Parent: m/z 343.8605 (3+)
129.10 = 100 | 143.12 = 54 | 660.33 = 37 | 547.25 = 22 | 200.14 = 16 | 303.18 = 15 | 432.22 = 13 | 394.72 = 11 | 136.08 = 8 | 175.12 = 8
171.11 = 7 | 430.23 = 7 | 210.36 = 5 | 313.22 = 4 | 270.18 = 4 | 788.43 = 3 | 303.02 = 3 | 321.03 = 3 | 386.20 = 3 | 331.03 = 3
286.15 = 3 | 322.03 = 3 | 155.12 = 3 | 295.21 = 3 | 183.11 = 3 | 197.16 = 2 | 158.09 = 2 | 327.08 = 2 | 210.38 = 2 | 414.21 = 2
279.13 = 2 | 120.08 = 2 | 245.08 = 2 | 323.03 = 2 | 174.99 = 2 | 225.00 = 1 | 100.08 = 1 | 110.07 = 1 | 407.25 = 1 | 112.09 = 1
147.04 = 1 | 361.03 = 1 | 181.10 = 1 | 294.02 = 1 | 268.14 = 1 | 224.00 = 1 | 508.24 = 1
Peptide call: AVAKIDEQR
Chance of being right: 99%
Alternatives: n/a
Chemical formula: C43H76N14O15 | Calculated mass: 1028.5615 Da | Precursor error: -1.7 ppm | Share of listed intensity explained: 56% | Bonds covered: 7 of 8 | Observed mass: 1028.560 Da
Fragment matches:
129.10 = 100 n/a | 143.12 = 54 a2 | 660.33 = 37 y5 | 547.25 = 22 y4 | 200.14 = 16 AK internal | 303.18 = 15 y2 | 432.22 = 13 y3 | 394.72 = 11 y6²⁺ | 136.08 = 8 n/a | 175.12 = 8 y1
171.11 = 7 b2 | 430.23 = 7 y7²⁺ | 210.36 = 5 n/a | 313.22 = 4 AKI internal | 270.18 = 4 n/a | 788.43 = 3 y6 | 303.02 = 3 n/a | 321.03 = 3 n/a | 386.20 = 3 y6-NH3²⁺ | 331.03 = 3 n/a
286.15 = 3 y2-NH3 | 322.03 = 3 n/a | 155.12 = 3 n/a | 295.21 = 3 n/a | 183.11 = 3 n/a | 197.16 = 2 n/a | 158.09 = 2 y1-NH3 | 327.08 = 2 n/a | 210.38 = 2 n/a | 414.21 = 2 y3-H2O
279.13 = 2 n/a | 120.08 = 2 n/a | 245.08 = 2 DE internal | 323.03 = 2 n/a | 174.99 = 2 n/a | 225.00 = 1 n/a | 100.08 = 1 n/a | 110.07 = 1 n/a | 407.25 = 1 n/a | 112.09 = 1 imm(R-NH3)
147.04 = 1 n/a | 361.03 = 1 n/a | 181.10 = 1 n/a | 294.02 = 1 n/a | 268.14 = 1 n/a | 224.00 = 1 n/a | 508.24 = 1 n/a

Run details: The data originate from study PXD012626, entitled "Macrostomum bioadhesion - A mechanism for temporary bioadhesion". The sample comes from Macrostomum lignano. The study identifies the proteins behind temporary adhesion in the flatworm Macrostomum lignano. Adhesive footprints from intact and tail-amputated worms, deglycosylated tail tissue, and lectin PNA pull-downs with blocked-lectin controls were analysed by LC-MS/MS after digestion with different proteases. Conditions of this sample: strain: DV1; material: adhesive footprints. The enzyme used for digestion was chymotrypsin. Fragmentation was carried out by HCD, with Q Exactive as the instrument.